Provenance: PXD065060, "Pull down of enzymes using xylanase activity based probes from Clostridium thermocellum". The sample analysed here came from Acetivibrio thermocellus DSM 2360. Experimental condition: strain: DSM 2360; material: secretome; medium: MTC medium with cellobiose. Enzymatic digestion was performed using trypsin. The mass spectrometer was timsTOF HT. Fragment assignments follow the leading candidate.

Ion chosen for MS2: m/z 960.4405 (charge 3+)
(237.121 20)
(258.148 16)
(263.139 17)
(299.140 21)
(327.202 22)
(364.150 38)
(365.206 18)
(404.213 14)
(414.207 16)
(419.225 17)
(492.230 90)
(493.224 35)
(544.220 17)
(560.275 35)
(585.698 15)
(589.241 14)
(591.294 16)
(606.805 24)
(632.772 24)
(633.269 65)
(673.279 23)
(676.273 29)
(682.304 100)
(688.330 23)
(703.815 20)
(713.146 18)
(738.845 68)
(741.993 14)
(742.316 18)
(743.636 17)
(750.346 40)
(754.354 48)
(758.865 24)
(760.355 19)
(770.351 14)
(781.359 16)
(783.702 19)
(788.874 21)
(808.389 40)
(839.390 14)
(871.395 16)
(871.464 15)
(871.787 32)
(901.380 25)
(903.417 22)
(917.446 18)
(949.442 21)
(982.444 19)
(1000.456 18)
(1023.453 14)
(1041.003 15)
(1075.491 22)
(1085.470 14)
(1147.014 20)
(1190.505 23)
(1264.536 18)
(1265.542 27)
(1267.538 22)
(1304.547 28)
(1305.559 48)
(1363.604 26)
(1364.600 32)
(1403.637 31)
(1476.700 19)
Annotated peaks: y4+ 492.230; y5+ 591.294; y6+ 754.354; y9+ 1075.491; y10+ 1190.505; y11+ 1304.547; y12+ 1403.637; y13++ 758.865; y14++ 808.389; y23+++ 839.390; b3+ 364.150; b5+ 560.275; b6+ 688.330; b9+ 949.442; b12+ 1264.536; b13+ 1363.604; b14+ 1476.700; y2-H2O+ 258.148; y8-H2O+ 1000.456; y13-NH3++ 750.346; internal LVN 327.202; b12+ M+1 1265.542; b13+ M+1 1364.600
Putative IDs:
* FSEPVQSSSDAEVLVNDGTYYVSEEK, probability 0.99
Formula: C125H187N29O49
Theoretical neutral mass: 2878.3032 Da
Error: -1.2 ppm
Organism: Acetivibrio thermocellus
Measured neutral mass: 2878.300 Da
Residues whose order the peaks leave open: F1-E3, P4-V5, D10-E12, G18-Y20, S23-K26